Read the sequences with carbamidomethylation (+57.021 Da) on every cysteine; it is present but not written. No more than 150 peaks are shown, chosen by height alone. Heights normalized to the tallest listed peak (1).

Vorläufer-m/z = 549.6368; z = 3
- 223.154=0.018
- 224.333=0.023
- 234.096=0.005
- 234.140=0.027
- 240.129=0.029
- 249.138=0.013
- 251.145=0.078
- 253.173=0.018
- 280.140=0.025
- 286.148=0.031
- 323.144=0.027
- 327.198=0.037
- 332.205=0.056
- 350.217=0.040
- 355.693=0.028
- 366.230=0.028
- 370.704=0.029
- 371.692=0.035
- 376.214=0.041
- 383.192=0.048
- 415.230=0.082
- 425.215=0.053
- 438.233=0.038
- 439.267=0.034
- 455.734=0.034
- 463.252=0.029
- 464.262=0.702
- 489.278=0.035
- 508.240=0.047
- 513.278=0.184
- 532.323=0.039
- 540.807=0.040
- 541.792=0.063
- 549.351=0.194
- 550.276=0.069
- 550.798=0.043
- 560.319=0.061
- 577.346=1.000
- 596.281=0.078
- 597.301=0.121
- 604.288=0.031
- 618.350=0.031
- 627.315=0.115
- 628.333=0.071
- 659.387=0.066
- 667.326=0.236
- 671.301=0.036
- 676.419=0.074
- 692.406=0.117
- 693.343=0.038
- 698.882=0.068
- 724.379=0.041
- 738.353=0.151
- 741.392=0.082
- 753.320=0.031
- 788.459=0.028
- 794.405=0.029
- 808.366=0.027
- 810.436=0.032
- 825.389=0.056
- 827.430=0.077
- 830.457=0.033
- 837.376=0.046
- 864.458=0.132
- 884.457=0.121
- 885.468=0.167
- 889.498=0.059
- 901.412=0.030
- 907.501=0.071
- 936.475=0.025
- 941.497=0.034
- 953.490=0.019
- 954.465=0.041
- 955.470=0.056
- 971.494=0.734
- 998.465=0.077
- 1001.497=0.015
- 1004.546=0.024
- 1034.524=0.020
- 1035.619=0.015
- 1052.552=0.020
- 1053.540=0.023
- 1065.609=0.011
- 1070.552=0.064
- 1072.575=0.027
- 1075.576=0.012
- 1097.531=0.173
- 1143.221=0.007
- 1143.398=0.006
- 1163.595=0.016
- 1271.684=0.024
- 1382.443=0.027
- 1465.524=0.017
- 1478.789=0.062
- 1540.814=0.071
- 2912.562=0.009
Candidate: HIVNIVSGSLNHAASK [confident, 99%]
Modified residues: none; Calculated monoisotopic mass: 1645.8900 Da; Precursor error: -0.9 ppm; Backbone bonds with an ion: 11 of 15; From protein: Serine--tRNA ligase, cytoplasmic (SARS1, P49591); Organism: Homo sapiens; Termini: one end was not made by the enzyme; Stretches of unproven order: H1-I2, A13-K16
Ions assigned: 223.154 (a2) | 280.140 (int. HAA) | 323.144 (int. NHA) | 332.205 (b3-H2O) | 350.217 (b3) | 370.704 (y7++) | 376.214 (y4) | 464.262 (b4) | 513.278 (y5) | 549.351 (a5) | 560.319 (b5-NH3) | 577.346 (b5) | 627.315 (y6) | 659.387 (b6-NH3) | 676.419 (b6) | 698.882 (y14++) | 827.430 (y8) | 884.457 (y9) | 889.498 (b9-H2O) | 907.501 (b9) | 953.490 (y10-H2O) | 954.465 (y10-NH3) | 971.494 (y10) | 1052.552 (y11-H2O) | 1053.540 (y11-NH3) | 1070.552 (y11) | 1271.684 (b12)

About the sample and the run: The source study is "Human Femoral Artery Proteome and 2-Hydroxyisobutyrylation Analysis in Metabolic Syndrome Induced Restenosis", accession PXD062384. Sample origin: Homo sapiens. Enzymatic digestion was performed using trypsin. The data come from timsTOF Pro. The peak lists were processed by MaxQuant, which moves fragments of known charge to their 1+ m/z.